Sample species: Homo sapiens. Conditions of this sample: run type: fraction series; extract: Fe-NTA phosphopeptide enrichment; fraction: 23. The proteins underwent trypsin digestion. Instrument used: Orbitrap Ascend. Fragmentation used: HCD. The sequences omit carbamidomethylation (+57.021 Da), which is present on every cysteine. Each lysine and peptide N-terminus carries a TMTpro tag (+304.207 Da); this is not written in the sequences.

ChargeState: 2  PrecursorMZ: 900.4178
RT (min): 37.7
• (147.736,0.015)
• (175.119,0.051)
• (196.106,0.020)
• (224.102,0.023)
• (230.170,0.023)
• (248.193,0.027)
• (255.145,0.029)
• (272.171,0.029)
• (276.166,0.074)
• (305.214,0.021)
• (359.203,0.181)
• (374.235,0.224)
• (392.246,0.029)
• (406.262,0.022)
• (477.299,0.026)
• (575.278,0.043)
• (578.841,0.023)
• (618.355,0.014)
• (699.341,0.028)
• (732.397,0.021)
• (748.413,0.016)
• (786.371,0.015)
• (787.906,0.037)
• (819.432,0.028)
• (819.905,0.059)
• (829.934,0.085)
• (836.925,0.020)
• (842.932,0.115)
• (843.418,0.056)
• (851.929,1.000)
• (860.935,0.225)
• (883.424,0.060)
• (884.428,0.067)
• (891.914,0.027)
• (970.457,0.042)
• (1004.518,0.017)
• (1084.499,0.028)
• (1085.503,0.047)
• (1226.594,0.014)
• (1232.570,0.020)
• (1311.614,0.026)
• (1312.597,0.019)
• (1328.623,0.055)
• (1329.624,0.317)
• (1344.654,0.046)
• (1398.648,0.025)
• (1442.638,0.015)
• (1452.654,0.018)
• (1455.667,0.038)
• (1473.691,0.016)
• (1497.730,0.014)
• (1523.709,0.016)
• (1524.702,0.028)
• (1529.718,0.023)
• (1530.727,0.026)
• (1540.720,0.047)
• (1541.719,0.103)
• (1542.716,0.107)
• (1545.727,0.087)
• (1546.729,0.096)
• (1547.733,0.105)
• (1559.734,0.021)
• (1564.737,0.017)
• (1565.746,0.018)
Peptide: S[+79.9663]PFNSPSPQDSPR, firm
Elemental formula: C68[13C]7H116N19[15N]2O28P
Cleavages seen: 9 of 12
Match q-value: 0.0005
Species: Homo sapiens
Observed mass: 1798.821 Da
Stretches of unproven order: P2-F3, P8-D10
Annotation: 175.12 [y1]; 272.17 [y2]; 359.20 [y3]; 699.34 [y6]; 786.37 [y7]; 883.42 [y8]; 970.46 [y9]; 1084.50 [y10]; 1328.62 [y12]; 255.15 [y2-NH3]; 618.36 [b3-H3PO4]; 732.40 [b4-H3PO4]; 819.43 [b5-H3PO4]; 305.21 [whole tag]; 884.43 [y8 isotope]